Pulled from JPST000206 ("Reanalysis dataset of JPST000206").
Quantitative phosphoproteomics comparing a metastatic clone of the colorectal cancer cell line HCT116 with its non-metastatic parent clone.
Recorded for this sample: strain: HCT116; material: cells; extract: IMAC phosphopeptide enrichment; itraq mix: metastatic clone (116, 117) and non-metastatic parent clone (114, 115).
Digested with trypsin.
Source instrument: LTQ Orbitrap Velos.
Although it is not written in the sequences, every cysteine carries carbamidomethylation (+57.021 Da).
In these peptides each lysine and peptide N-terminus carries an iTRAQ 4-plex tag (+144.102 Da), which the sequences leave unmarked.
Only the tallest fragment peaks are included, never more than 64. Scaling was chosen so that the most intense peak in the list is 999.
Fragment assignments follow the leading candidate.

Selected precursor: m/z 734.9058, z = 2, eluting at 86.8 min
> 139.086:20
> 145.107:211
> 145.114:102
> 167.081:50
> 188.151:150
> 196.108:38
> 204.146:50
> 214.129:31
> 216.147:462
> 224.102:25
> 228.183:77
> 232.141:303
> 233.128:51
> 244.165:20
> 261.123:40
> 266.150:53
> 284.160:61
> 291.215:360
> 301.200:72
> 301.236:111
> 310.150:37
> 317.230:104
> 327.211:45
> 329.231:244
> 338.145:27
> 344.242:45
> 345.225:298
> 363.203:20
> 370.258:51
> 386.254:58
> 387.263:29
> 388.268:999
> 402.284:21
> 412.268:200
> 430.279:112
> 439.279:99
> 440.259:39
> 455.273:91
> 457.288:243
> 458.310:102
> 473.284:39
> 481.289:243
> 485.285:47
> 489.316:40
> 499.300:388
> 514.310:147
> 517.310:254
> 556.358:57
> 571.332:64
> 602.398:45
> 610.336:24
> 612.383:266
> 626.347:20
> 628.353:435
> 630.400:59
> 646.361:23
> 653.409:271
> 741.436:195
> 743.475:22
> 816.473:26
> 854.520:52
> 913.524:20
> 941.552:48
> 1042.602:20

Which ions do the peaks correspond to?
whole tag = 145.107 | a1 = 188.151 | b1 = 216.147 | y1 = 291.215 | a2 = 301.236 | b2 = 329.231 | y2-H2O = 370.258 | y2 = 388.268 | a3 = 402.284 | b3-H2O = 412.268 | b3 = 430.279 | y3-H3PO4 = 457.288 | a4 = 489.316 | b4-H2O = 499.300 | y4-H3PO4 = 514.310 | b4 = 517.310 | y5-H3PO4 = 571.332 | a5 = 602.398 | b5-H2O = 612.383 | y6-H3PO4 = 628.353 | b5 = 630.400 | y7-H3PO4 = 741.436 | b6 = 743.475 | y8-H3PO4 = 854.520 | y9-H3PO4 = 941.552 | y10-H3PO4 = 1042.602

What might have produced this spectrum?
{"AITSLLGGGS(ph)PK": "99%"}

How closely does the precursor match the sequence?
Since the calculated m/z is 734.9044, the error works out to +2.0 ppm.

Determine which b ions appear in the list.
b1, b2, b3, b4, b5 and b6.

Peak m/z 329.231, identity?
m/z 329.231 is b2: the first 2 residues (AI), charge 1+.

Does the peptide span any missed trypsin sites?
Zero.